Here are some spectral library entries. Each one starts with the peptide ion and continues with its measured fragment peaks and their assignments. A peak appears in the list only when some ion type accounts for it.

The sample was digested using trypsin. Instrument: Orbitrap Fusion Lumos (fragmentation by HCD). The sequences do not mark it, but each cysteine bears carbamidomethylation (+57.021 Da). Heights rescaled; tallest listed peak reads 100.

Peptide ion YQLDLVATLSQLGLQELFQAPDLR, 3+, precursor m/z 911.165
136.077  10% = Y immonium
175.120  9% = y1
216.099  6% = int SQ
242.151  6% = int QL
258.109  11% = int QE
275.104  4% = b2-NH3
276.136  5% = int FQ
288.204  53% = y2
292.130  31% = b2
299.172  5% = int QLG
342.205  5% = int LDL
357.178  5% = int QLD
371.194  8% = int LQE
405.216  9% = b3
428.215  6% = int GLQE
441.273  5% = int LDLV
483.261  5% = y4-NH3
500.285  100% = y4
520.242  13% = b4
571.322  77% = y5
599.819  6% = y10-H2O++
605.330  5% = a5
633.327  15% = b5
682.355  7% = y6-NH3
699.382  50% = y6
732.396  32% = b6
803.432  18% = b7
846.451  95% = y7
886.473  13% = b8-H2O
904.483  17% = b8
959.535  47% = y8
999.556  17% = b9-H2O
1017.565  15% = b9
1041.564  12% = y19-NH3++
1086.584  6% = b10-H2O
1088.578  53% = y9
1104.602  5% = b10
1198.620  4% = y10-H2O
1199.615  12% = y10-NH3
1214.649  6% = b11-H2O
1215.648  8% = b11-H2O 13C
1216.638  46% = y10
1232.658  8% = b11
1329.724  12% = y11
1345.738  9% = b12
1369.717  7% = y12-NH3
1386.744  49% = y12
1402.763  9% = b13
1499.829  12% = y13
1515.843  4% = b14
Certainty: 0.99